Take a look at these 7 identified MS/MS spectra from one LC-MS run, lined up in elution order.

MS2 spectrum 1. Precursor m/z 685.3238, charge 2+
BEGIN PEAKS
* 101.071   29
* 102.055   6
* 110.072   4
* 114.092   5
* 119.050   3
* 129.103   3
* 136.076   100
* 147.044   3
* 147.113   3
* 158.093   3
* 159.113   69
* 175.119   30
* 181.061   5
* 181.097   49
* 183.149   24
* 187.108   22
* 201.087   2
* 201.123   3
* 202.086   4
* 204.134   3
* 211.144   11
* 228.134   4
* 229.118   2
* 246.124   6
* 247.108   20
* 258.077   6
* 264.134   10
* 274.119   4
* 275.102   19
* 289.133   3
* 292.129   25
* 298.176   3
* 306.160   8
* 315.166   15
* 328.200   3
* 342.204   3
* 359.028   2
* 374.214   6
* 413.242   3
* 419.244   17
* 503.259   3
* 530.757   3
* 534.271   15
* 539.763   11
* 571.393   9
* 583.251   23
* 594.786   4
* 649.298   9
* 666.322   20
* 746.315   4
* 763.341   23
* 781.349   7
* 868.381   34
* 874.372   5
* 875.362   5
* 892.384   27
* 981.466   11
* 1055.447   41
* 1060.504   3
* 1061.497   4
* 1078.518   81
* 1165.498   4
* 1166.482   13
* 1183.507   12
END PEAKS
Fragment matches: 175.119 -> y1; 374.214 -> y3; 503.259 -> y4; 666.322 -> y5; 781.349 -> y6; 868.381 -> y7; 981.466 -> y8; 1078.518 -> y9; 539.763 -> y9++; 292.129 -> b2; 158.093 -> y1-NH3; 649.298 -> y5-NH3; 763.341 -> y6-H2O; 1060.504 -> y9-H2O; 1061.497 -> y9-NH3; 530.757 -> y9-H2O++; 594.786 -> y10-H2O++; 274.119 -> b2-H2O; 275.102 -> b2-NH3; 264.134 -> a2; 183.149 -> int(PL-CO); 201.087 -> int(EA); 201.123 -> int(LS); 211.144 -> int(PL); 298.176 -> int(PLS); 101.071 -> immonium Q; 102.055 -> immonium E; 136.076 -> immonium Y
Peptide: YQPLSDYEAQR, 99%
Chemical formula: C60H88N16O21 | Residues whose order the peaks leave open: Y1-Q2, A9-Q10

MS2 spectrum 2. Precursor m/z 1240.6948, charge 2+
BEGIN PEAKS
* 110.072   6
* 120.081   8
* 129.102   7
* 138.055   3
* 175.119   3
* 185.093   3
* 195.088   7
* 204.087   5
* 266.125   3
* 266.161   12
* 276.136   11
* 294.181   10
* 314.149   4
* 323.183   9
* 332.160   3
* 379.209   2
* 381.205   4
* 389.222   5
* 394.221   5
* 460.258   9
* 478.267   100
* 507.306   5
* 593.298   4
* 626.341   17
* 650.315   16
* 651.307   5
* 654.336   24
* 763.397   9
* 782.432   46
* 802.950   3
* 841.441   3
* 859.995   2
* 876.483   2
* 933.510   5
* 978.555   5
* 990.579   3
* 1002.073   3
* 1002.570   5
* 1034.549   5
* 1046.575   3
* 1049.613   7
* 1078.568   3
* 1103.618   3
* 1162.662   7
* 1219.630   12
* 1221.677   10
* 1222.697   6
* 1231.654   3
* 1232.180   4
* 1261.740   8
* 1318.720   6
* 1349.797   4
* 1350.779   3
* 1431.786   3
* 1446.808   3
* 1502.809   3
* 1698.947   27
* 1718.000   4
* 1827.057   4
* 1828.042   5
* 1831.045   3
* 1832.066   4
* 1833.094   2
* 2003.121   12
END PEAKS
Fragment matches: 294.181 -> y2; 478.267 -> y4; 593.298 -> y5; 650.315 -> y6; 763.397 -> y7; 876.483 -> y8; 933.510 -> y9; 1034.549 -> y10; 1219.630 -> y13; 1318.720 -> y14; 1431.786 -> y15; 1502.809 -> y16; 1698.947 -> y18; 1827.057 -> y19; 1046.575 -> y22++; 276.136 -> b2; 389.222 -> b3; 460.258 -> b4; 654.336 -> b6; 782.432 -> b7; 978.555 -> b9; 1162.662 -> b11; 1261.740 -> b12; 1446.808 -> b15; 802.950 -> b17++; 1718.000 -> b18; 1831.045 -> b19; 2003.121 -> b21; 1002.073 -> b21++; 129.102 -> y1-H2O; 626.341 -> a6; 1232.180 -> p-NH3++; 185.093 -> int(PS); 195.088 -> int(GH); 266.125 -> int(AGH); 266.161 -> int(HK); 314.149 -> int(PSF-H2O); 323.183 -> int(GHK); 332.160 -> int(PSF); 379.209 -> int(LAGH); 394.221 -> int(AGHK); 110.072 -> immonium H; 120.081 -> immonium F; 1002.570 -> b21++ M+1
Peptide: FQLAGHKPVALVGGATGLIGDPSFK, 99%
Chemical formula: C115H182N30O31 | Residues whose order the peaks leave open: F1-Q2, G5-H6, P8-V9, G13-A15, P22-S23, F24-K25

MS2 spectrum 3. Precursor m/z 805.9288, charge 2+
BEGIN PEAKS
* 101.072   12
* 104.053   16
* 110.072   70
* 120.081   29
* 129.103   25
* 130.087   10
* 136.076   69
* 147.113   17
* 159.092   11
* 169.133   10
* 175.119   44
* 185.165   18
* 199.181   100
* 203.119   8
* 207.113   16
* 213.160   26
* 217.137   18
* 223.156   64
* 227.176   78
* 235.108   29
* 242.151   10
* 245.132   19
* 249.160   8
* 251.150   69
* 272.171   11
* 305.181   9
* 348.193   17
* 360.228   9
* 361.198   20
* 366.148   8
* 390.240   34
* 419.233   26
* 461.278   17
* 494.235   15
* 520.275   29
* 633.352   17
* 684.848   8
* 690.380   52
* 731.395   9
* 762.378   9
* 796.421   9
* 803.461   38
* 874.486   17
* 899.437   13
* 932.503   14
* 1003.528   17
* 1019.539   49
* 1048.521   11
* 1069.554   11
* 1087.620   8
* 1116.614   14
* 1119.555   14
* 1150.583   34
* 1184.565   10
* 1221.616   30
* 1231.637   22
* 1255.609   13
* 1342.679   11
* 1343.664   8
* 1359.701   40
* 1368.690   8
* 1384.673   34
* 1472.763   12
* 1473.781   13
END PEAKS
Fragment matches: 147.113 -> y1; 305.181 -> y3; 520.275 -> y5; 633.352 -> y6; 690.380 -> y7; 803.461 -> y8; 932.503 -> y9; 1019.539 -> y10; 1150.583 -> y11; 1221.616 -> y12; 1384.673 -> y13; 227.176 -> b2; 390.240 -> b3; 461.278 -> b4; 129.103 -> y1-H2O; 130.087 -> y1-NH3; 199.181 -> a2; 207.113 -> int(YA-CO); 235.108 -> int(YA); 348.193 -> int(IYA); 366.148 -> int(YAM); 104.053 -> immonium M; 136.076 -> immonium Y
Peptide: IIYAMSELGLTNSAK, 99%
Chemical formula: C71H119N17O23S | Residues whose order the peaks leave open: T11-N12, S13-A14

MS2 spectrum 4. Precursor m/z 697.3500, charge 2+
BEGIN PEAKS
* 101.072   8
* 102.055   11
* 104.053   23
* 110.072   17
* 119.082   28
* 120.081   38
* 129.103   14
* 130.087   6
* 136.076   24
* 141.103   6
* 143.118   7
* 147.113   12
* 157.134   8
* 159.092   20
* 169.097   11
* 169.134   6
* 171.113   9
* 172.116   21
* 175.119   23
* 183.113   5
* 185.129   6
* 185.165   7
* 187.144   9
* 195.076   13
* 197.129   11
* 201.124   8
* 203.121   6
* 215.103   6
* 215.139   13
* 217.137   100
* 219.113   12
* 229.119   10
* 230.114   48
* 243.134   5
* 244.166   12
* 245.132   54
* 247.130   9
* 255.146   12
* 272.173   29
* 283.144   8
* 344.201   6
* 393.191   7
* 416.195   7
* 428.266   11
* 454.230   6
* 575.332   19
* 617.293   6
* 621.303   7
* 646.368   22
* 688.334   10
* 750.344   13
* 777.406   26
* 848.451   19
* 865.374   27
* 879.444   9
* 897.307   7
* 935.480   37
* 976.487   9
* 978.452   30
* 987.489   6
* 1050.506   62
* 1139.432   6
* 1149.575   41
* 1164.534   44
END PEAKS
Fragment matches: 175.119 -> y1; 272.173 -> y2; 428.266 -> y4; 575.332 -> y5; 646.368 -> y6; 777.406 -> y7; 848.451 -> y8; 935.480 -> y9; 1050.506 -> y10; 1149.575 -> y11; 245.132 -> b2; 344.201 -> b3; 617.293 -> b6; 255.146 -> y2-NH3; 217.137 -> a2; 169.134 -> int(VP-CO); 197.129 -> int(VP); 215.103 -> int(VD); 219.113 -> int(AF); 104.053 -> immonium M; 120.081 -> immonium F
Peptide: MLVDSAMAFGVPR, 90%
Chemical formula: C61H100N16O17S2 | Residues whose order the peaks leave open: M1-L2, G10-V11
Another precursor seems to contribute: TQWLDEVESMR, 2+, precursor 697.33. Ions: 230.114 -> b2; 393.191 -> y3; 416.195 -> b3; 621.303 -> y5; 750.344 -> y6; 865.374 -> y7; 978.452 -> y8; 1164.534 -> y9

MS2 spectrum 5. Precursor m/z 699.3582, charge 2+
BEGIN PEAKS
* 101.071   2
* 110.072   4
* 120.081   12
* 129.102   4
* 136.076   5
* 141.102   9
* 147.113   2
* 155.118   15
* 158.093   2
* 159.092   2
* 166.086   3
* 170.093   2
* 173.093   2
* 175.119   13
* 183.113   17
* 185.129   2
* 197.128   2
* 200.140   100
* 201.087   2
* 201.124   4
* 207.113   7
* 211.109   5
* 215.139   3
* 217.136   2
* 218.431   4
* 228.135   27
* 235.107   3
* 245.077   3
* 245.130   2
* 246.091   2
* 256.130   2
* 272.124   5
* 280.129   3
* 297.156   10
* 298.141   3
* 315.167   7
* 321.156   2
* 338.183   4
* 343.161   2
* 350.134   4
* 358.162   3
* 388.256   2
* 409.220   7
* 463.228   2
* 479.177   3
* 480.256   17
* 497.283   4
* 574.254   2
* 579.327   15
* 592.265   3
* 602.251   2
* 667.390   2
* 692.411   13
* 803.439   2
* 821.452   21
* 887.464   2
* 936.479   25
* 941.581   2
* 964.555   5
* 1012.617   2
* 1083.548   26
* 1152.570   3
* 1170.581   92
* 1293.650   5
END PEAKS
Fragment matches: 175.119 -> y1; 338.183 -> y2; 409.220 -> y3; 480.256 -> y4; 579.327 -> y5; 692.411 -> y6; 821.452 -> y7; 936.479 -> y8; 1083.548 -> y9; 1170.581 -> y10; 228.135 -> b2; 315.167 -> b3; 158.093 -> y1-NH3; 321.156 -> y2-NH3; 463.228 -> y4-NH3; 803.439 -> y7-H2O; 1152.570 -> y10-H2O; 211.109 -> b2-NH3; 297.156 -> b3-H2O; 298.141 -> b3-NH3; 200.140 -> a2; 183.113 -> int(IS-H2O); 201.124 -> int(IS); 207.113 -> int(SF-CO); 235.107 -> int(SF); 245.077 -> int(DE); 350.134 -> int(SFD); 358.162 -> int(DEL); 479.177 -> int(SFDE); 120.081 -> immonium F; 136.076 -> immonium Y
Peptide: NISFDELVAAYR, 99%
Chemical formula: C63H96N16O20 | Residues whose order the peaks leave open: N1-I2
Another precursor seems to contribute: EAALAAAAQLVALGK, 2+, precursor 698.91. Ions: 147.113 -> y1; 201.087 -> b2; 272.124 -> b3; 388.256 -> y4; 941.581 -> y10; 1012.617 -> y11

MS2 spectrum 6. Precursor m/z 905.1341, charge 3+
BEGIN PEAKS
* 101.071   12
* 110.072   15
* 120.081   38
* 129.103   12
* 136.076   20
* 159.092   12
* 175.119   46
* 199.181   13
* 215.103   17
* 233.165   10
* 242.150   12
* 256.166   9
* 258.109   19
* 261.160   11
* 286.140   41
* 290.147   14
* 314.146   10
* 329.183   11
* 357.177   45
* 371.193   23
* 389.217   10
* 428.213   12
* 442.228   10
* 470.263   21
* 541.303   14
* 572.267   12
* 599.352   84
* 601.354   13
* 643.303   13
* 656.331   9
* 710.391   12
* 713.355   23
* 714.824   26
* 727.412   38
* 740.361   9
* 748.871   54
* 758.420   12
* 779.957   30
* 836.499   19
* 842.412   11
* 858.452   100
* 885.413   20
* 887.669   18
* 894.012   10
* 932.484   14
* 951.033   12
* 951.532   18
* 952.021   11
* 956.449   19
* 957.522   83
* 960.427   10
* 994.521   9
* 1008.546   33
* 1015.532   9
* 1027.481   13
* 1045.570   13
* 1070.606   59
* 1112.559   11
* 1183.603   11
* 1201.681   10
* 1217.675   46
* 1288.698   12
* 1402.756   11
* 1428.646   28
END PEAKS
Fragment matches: 175.119 -> y1; 290.147 -> y2; 389.217 -> y3; 599.352 -> y5; 727.412 -> y6; 858.452 -> y7; 957.522 -> y8; 1070.606 -> y9; 1217.675 -> y10; 1402.756 -> y12; 215.103 -> b2; 286.140 -> b3; 357.177 -> b4; 470.263 -> b5; 541.303 -> b6; 1112.559 -> b12; 1183.603 -> b13; 656.331 -> b14++; 713.355 -> b15++; 748.871 -> b16++; 710.391 -> y6-NH3; 740.361 -> b16-NH3++; 329.183 -> a4; 233.165 -> int(FL-CO); 256.166 -> int(AAI); 258.109 -> int(DAA); 261.160 -> int(FL); 314.146 -> int(AQN); 371.193 -> int(DAAI); 101.071 -> immonium Q; 120.081 -> immonium F
Peptide: VDAAIAAGDKEAAQNAFLVMQPLVDR, 90%
Chemical formula: C118H193N33O38S | Residues whose order the peaks leave open: V1-D2, A7-A12, P22-L23

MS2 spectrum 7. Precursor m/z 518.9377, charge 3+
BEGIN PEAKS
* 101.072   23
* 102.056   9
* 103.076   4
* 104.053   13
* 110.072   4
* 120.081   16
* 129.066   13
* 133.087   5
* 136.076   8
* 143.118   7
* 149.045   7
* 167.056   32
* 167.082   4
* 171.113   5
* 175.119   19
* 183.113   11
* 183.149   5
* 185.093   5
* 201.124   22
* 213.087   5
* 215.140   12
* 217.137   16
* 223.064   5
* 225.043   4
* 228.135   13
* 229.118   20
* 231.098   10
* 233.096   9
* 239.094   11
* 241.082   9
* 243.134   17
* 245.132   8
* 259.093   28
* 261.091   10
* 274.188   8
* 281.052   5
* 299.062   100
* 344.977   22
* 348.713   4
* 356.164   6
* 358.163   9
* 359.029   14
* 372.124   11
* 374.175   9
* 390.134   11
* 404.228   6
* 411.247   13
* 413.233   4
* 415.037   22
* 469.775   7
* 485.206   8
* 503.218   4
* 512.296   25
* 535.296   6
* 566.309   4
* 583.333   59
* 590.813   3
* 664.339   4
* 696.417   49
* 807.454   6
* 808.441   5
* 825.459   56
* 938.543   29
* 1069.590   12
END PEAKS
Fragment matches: 175.119 -> y1; 274.188 -> y2; 411.247 -> y3; 512.296 -> y4; 583.333 -> y5; 696.417 -> y6; 348.713 -> y6++; 825.459 -> y7; 413.233 -> y7++; 938.543 -> y8; 469.775 -> y8++; 1069.590 -> y9; 535.296 -> y9++; 664.339 -> y11++; 129.066 -> b2; 228.135 -> b3; 566.309 -> y5-NH3; 807.454 -> y7-H2O; 404.228 -> y7-H2O++; 590.813 -> y10-H2O++; 101.072 -> a2; 143.118 -> int(AV-CO); 171.113 -> int(AV); 201.124 -> int(VE-CO); 215.140 -> int(LE-CO); 217.137 -> int(ML-CO); 229.118 -> int(VE); 231.098 -> int(EE-CO); 233.096 -> int(EM-CO); 241.082 -> int(EE-H2O); 243.134 -> int(LE); 245.132 -> int(ML); 259.093 -> int(EE); 261.091 -> int(EM); 356.164 -> int(EML-H2O); 358.163 -> int(VEE); 372.124 -> int(EEM-H2O); 374.175 -> int(EML); 390.134 -> int(EEM); 503.218 -> int(EEML); 102.056 -> immonium E; 104.053 -> immonium M; 110.072 -> immonium H
Peptide: GAVEEMLEIATHVR, 99%
Chemical formula: C66H111N19O22S | Residues whose order the peaks leave open: G1-A2

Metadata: Digestion: trypsin. Analysis was carried out on Q Exactive.